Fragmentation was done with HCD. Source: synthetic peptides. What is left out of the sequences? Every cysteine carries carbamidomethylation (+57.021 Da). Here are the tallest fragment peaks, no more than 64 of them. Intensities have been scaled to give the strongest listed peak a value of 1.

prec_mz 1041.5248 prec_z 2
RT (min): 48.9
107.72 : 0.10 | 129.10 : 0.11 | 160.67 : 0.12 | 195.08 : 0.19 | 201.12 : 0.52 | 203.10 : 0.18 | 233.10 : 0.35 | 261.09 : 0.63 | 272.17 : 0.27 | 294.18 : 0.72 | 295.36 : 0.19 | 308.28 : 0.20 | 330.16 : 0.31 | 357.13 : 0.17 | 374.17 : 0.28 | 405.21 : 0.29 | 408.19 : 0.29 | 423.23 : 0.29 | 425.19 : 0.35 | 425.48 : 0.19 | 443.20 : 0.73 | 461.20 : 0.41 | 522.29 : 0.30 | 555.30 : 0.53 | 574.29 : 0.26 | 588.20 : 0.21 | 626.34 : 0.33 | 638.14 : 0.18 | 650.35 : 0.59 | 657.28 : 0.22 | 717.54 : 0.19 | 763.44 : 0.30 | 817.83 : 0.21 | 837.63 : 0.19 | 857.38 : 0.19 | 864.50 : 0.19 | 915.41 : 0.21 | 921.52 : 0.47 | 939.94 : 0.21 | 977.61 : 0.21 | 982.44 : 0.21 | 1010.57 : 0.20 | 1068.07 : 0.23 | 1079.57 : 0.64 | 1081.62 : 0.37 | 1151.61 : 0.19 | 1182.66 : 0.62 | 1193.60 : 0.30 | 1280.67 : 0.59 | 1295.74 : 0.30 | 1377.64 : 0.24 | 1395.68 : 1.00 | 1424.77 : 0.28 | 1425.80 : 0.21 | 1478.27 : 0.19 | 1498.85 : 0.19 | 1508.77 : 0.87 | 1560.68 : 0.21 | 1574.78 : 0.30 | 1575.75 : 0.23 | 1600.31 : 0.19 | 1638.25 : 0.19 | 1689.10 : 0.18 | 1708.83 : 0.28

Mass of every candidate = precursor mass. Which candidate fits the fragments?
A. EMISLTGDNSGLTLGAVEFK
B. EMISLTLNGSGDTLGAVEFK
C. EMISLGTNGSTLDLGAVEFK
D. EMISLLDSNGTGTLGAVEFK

D, sequence EMISLLDSNGTGTLGAVEFK.

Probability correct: 99%
Interpreted peaks: 294.18 (y2); 423.23 (y3); 522.29 (y4); 650.35 (y6); 763.44 (y7); 864.50 (y8); 921.52 (y9); 1079.57 (y11); 1193.60 (y12); 1280.67 (y13); 1395.68 (y14); 1508.77 (y15); 261.09 (b2); 374.17 (b3); 461.20 (b4); 574.29 (b5); 129.10 (y1-18); 405.21 (y3-18); 1377.64 (y14-18); 443.20 (b4-18); 233.10 (a2); 201.12 (int(IS))